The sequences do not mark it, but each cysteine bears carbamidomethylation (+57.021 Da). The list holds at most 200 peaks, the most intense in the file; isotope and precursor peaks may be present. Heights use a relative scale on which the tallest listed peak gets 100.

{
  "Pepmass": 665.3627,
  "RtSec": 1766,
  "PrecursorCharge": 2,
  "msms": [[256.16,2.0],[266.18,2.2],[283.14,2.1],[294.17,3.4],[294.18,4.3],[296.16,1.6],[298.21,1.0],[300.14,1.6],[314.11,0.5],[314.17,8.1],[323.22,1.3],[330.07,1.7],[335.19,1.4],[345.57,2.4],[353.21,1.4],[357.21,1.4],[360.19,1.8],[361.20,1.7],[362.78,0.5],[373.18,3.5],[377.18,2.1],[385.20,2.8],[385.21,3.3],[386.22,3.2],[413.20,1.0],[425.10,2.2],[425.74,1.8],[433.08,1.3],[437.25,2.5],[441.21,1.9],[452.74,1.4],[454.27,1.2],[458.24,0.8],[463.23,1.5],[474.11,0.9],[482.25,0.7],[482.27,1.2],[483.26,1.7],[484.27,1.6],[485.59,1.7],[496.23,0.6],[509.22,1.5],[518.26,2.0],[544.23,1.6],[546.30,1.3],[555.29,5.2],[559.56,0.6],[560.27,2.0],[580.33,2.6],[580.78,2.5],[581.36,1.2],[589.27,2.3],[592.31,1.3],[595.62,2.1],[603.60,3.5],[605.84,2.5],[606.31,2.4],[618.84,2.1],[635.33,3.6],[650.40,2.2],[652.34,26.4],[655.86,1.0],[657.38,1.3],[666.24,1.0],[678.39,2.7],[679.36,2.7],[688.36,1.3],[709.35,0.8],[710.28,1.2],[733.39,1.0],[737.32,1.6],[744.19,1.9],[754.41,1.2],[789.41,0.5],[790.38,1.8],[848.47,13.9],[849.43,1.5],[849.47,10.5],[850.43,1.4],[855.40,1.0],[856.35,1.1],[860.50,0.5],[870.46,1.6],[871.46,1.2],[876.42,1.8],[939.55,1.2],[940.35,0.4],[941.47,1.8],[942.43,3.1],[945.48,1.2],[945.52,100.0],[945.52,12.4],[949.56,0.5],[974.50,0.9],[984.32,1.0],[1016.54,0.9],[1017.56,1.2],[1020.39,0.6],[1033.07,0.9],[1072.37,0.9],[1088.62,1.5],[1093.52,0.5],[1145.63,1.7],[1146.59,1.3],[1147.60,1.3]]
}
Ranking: {"AIEAPPVPPPGER": "90%"}
PTMs: none
Precursor error: +1.5 ppm
Intensity explained: 55%
Bond coverage: 6 of 12
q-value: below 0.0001
Precursor neutral mass: 1328.711 Da
Residues whose order the peaks leave open: A1-E3, P6-V7, P10-R13
Peak annotations:
458.24  y(4)
555.29  y(5)
652.34  y(6)
848.47  y(8)
945.52  y(9)
1016.54  y(10)
314.17  b(3)
385.21  b(4)
482.27  b(5)
678.39  b(7)
441.21  y(4)-NH3
733.39  y(7)-H2O
296.16  b(3)-H2O
454.27  a(5)
294.18  internal PPV
849.47  y(8) M+1

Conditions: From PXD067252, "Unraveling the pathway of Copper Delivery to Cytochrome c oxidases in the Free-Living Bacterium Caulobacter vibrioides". Sample organism: Caulobacter vibrioides NA1000. Peptides were generated by digestion with trypsin. Run on timsTOF Pro.